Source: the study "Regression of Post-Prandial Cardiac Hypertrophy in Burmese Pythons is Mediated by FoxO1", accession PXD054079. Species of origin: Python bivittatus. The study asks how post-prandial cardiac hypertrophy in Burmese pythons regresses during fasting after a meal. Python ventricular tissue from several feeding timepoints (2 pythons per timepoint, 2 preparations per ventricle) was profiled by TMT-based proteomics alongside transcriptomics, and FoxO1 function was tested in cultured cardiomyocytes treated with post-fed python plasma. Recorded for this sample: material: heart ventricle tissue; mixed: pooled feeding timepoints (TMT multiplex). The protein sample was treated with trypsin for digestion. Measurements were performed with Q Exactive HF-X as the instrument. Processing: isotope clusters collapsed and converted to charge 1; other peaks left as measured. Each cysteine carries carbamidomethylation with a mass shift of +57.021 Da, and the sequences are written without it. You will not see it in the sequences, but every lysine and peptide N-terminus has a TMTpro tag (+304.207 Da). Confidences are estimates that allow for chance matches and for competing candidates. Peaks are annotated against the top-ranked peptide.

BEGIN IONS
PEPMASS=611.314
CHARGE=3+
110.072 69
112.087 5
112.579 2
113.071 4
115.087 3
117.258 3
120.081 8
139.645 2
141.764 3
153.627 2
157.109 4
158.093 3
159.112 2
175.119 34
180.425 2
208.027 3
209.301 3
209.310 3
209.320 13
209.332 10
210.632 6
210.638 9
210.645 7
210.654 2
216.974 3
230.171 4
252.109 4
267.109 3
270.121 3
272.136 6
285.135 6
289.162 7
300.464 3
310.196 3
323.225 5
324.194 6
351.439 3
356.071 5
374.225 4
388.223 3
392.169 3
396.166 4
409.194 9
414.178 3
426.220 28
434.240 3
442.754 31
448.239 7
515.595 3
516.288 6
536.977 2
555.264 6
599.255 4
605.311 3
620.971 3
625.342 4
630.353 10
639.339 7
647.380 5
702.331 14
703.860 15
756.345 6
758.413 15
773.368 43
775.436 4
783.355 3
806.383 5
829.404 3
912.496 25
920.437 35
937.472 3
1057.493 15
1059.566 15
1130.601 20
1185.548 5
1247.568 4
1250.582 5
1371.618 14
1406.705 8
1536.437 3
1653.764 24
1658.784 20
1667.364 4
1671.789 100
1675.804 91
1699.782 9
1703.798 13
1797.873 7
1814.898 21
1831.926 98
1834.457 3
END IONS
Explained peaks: imm. H (110.072), imm. R-17 (112.087), imm. F (120.081), y1-18 (157.109), y1-17 (158.093), y1 (175.119), internal HN (252.109), internal EH (267.109), y2-17 (272.136), internal HF (285.135), y2 (289.162), b3^2+ (324.194), b4^2+ (388.223), internal FEH-18 (396.166), y3-17 (409.194), internal FEH (414.178), y3 (426.220), b5-17^2+ (448.239), y4 (555.264), parent-18^3+ (605.311), b3-17 (630.353), b8^2+ (639.339), b3 (647.380), y5 (702.331), b9^2+ (703.860), y6-17 (756.345), b4-17 (758.413), y6 (773.368), b4 (775.436), b11^2+ (829.404), b5 (912.496), y7 (920.437), y8 (1057.493), b6 (1059.566), b7 (1130.601), y9 (1185.548), y11 (1371.618), b9 (1406.705), parent (1831.926)
Best candidate: RGEQHFAFEHNR
Confidence in the match: 99%
Modifications: only the fixed ones
Elemental formula: C74[13C]7H119N25[15N]2O22
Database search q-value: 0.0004
Protein match: Transcription factor 25 (TCF25, A0A9F5IQG3)
Organism: Python bivittatus